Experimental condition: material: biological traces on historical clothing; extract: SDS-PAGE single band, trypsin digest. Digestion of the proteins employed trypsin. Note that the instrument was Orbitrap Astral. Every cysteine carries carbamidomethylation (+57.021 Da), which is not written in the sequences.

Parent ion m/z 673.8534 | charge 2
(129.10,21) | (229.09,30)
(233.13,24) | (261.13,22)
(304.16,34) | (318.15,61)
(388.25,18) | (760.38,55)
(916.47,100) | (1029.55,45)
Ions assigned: LM[Oxidation]-CO internal (233.13); LM[Oxidation] internal (261.13); y2 (304.16); b3 (318.15); y6 (760.38); y8 (916.47); y9 (1029.55)
Peptide: GLM[Oxidation]IGVEIVDER
Est. probability: 90%
Modifications: oxidation on M3
Error: +0.8 ppm
Share of listed intensity explained: 83%
Backbone bonds with an ion: 4 of 11
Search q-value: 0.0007
Order not fixed by the main ion series: G1-M3, G5-V6, E7-D10, E11-R12